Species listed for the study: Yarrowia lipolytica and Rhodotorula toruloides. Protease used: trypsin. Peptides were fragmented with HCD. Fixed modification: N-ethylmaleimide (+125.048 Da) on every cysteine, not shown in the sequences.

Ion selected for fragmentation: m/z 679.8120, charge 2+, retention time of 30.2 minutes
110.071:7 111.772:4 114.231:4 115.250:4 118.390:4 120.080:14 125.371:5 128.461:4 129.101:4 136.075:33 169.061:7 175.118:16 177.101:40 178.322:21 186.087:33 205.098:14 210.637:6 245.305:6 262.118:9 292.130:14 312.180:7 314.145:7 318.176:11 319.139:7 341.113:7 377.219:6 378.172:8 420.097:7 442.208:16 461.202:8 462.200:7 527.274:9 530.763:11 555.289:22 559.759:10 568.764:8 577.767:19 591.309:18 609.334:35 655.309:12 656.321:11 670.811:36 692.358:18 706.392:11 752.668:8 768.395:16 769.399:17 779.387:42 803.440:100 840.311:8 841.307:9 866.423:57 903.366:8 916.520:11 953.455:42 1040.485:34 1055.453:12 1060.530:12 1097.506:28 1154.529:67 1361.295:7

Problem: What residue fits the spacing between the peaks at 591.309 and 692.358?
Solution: A residue mass of 101.048, that of threonine (T), matches the observed gap of 101.049.

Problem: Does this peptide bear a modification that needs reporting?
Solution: None.

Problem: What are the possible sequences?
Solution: GFGGSSSSTSDTLR (firm)

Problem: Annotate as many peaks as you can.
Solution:
175.118	y(1)
591.309	y(5)
692.358	y(6)
779.387	y(7)
866.423	y(8)
953.455	y(9)
1040.485	y(10)
1097.506	y(11)
1154.529	y(12)
577.767	y(12) 2+
205.098	b(2)
262.118	b(3)
319.139	b(4)
568.764	y(12)-H2O 2+
177.101	a(2)
670.811	prec-H2O 2+
120.080	imm. F